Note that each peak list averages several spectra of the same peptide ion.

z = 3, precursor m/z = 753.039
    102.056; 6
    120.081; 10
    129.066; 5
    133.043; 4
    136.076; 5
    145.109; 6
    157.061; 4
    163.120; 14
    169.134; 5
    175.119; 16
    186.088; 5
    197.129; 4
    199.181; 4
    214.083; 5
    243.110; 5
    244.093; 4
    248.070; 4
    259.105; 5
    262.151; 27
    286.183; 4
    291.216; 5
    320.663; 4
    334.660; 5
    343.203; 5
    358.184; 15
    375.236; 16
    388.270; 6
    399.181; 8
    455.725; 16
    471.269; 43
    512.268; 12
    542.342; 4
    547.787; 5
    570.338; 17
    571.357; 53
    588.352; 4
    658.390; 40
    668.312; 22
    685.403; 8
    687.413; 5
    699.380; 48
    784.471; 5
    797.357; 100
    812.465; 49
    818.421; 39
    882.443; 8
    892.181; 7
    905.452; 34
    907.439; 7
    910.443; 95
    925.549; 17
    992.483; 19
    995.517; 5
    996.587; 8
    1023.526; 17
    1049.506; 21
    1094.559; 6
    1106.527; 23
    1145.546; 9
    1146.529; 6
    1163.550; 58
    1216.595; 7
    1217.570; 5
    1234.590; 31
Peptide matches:
* [iTRAQ4plex]-SGS[Phospho]IVELLAGGGSSC[Carbamidomethyl]SPVLSR - fair, 70%
* [iTRAQ4plex]-S[Phospho]GSIVELLAGGGSSC[Carbamidomethyl]SPVLSR - speculative, 25%
Protein: Huntingtin (Htt, P42859)
Protein positions: 396-416
Organism: Mus musculus
Marked peaks, assuming the first:
    102.056; 6 "imm. E"
    120.081; 10 "n/a"
    129.066; 5 "int AG"
    133.043; 4 "imm. C(cam)"
    136.076; 5 "n/a"
    145.109; 6 "intact tag"
    157.061; 4 "n/a"
    163.120; 14 "n/a"
    169.134; 5 "int PV-CO"
    175.119; 16 "y1"
    186.088; 5 "int AGG"
    197.129; 4 "int PV"
    199.181; 4 "n/a"
    214.083; 5 "n/a"
    243.110; 5 "int AGGG"
    244.093; 4 "n/a"
    248.070; 4 "int SC[Carbamidomethyl]"
    259.105; 5 "int GGGS"
    262.151; 27 "y2"
    286.183; 4 "y5²⁺"
    291.216; 5 "n/a"
    320.663; 4 "n/a"
    334.660; 5 "n/a"
    343.203; 5 "n/a"
    358.184; 15 "b3-H3PO4"
    375.236; 16 "y3"
    388.270; 6 "n/a"
    399.181; 8 "n/a"
    455.725; 16 "n/a"
    471.269; 43 "b4-H3PO4"
    512.268; 12 "n/a"
    542.342; 4 "n/a"
    547.787; 5 "n/a"
    570.338; 17 "b5-H3PO4"
    571.357; 53 "y5"
    588.352; 4 "n/a"
    658.390; 40 "y6"
    668.312; 22 "b5"
    685.403; 8 "n/a"
    687.413; 5 "n/a"
    699.380; 48 "b6-H3PO4"
    784.471; 5 "n/a"
    797.357; 100 "b6"
    812.465; 49 "b7-H3PO4"
    818.421; 39 "y7"
    882.443; 8 "a7"
    892.181; 7 "n/a"
    905.452; 34 "y8"
    907.439; 7 "n/a"
    910.443; 95 "b7"
    925.549; 17 "b8-H3PO4"
    992.483; 19 "y9"
    995.517; 5 "n/a"
    996.587; 8 "b9-H3PO4"
    1023.526; 17 "b8"
    1049.506; 21 "y10"
    1094.559; 6 "b9"
    1106.527; 23 "y11"
    1145.546; 9 "y12-H2O"
    1146.529; 6 "y12-NH3"
    1163.550; 58 "y12"
    1216.595; 7 "n/a"
    1217.570; 5 "y13-NH3"
    1234.590; 31 "y13"

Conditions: Derived from Mus musculus. The fragmentation method was HCD.